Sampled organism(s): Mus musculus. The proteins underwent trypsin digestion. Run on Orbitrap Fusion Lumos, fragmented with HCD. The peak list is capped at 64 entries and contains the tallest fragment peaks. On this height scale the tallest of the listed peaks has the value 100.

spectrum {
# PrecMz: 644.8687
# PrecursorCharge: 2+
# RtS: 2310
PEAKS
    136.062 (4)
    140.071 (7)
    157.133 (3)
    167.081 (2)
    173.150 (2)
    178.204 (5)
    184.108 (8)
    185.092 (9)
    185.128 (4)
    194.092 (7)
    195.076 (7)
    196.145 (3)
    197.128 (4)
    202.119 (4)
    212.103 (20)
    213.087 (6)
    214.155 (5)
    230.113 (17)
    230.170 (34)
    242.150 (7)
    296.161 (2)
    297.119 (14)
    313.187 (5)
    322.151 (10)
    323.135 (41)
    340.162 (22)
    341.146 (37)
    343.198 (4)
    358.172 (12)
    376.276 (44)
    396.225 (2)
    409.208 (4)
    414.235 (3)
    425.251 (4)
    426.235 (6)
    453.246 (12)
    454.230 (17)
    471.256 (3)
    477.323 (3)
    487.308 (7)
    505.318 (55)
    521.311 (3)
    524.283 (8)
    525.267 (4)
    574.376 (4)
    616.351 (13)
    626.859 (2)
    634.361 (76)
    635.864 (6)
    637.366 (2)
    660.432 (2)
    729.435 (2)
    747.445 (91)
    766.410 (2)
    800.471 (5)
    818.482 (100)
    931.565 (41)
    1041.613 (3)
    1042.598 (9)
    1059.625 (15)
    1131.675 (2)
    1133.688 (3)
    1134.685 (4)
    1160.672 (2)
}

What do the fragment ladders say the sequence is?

Precursor: m/z 644.8687; charge: 2+; neutral mass: 1287.723 Da.

For the y series, read from the C-terminus and start from water plus a proton (19.018):
y1 376.276: +357.258 = K(+229.16)
y2 505.318: +129.042 = E
y3 634.361: +129.043 = E
y4 747.445: +113.084 = L/I
y5 818.482: +71.037 = A
y6 931.565: +113.083 = L/I
y7 1059.625: +128.060 = Q
y8 1160.672: +101.047 = T
Gap between the last y ion and the whole peptide (MH+): 128.06 = Q

Take a proton (1.007) as the start and read the b series from the N-terminus:
b2 230.113: +229.106 = a mass that would fit Q + T
b3 358.172: +128.059 = Q
b4 471.256: +113.084 = L/I

Record: peptide QTQLALEEK[TMT6plex], matched; mass 1287.724 Da, calculated. Note that the steps do not separate L from I.

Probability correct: 0.99
Annotation: y1 (376.276) | y2 (505.318) | y3 (634.361) | y4 (747.445) | y5 (818.482) | y6 (931.565) | y7 (1059.625) | y8 (1160.672) | b2 (230.113) | b3 (358.172) | b4 (471.256) | y2-H2O (487.308) | y3-H2O (616.351) | y4-H2O (729.435) | y5-H2O (800.471) | y7-H2O (1041.613) | y7-NH3 (1042.598) | y7-H2O^2 (521.311) | b2-H2O (212.103) | b2-NH3 (213.087) | b3-H2O (340.162) | b3-NH3 (341.146) | b4-H2O (453.246) | b4-NH3 (454.230) | b5-H2O (524.283) | b5-NH3 (525.267) | b6-H2O (637.366) | b7-H2O (766.410) | a2 (202.119) | p-H2O^2 (635.864) | int. LA-CO (157.133) | int. LA (185.128) | int. QL-CO (214.155) | int. QL (242.150) | int. QLA (313.187) | int. TQL (343.198) | int. TQLA (414.235) | cleaved tag (230.170)